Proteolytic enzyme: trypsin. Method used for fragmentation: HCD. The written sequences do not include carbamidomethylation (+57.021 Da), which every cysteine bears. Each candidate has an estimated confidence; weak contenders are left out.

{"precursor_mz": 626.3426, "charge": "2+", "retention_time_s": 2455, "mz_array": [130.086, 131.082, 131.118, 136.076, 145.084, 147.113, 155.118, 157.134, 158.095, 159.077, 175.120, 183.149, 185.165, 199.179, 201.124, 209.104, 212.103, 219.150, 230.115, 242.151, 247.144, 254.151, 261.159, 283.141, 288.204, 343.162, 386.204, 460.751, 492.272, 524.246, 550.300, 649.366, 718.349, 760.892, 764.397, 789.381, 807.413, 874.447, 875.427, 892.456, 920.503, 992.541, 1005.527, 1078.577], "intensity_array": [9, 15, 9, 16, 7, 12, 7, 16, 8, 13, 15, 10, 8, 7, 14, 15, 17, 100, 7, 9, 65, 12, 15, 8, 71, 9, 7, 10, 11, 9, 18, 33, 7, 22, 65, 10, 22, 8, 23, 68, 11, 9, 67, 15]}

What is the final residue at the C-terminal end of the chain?
R (arginine).

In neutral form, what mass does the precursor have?
1250.671 Da, calculated as (m/z − 1.00728) × 2.

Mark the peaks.
175.120 y1 | 288.204 y2 | 550.300 y4 | 649.366 y5 | 764.397 y6 | 892.456 y7 | 247.144 b2 | 158.095 y1-NH3 | 386.204 y3-NH3 | 874.447 y7-H2O | 875.427 y7-NH3 | 219.150 a2 | 242.151 internal IQ | 343.162 internal QDV

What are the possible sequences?
FVIQDVFDLR
Assignment confidence: 99%
Other candidates: -

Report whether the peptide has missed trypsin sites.
There are none.

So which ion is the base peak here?
At m/z 219.150 the ion is a2, which denotes the first 2 residues (FV), charge 1+, minus CO.

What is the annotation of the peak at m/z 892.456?
m/z: 892.456 | Ion: y7 | Description: the last 7 residues (QDVFDLR), charge 1+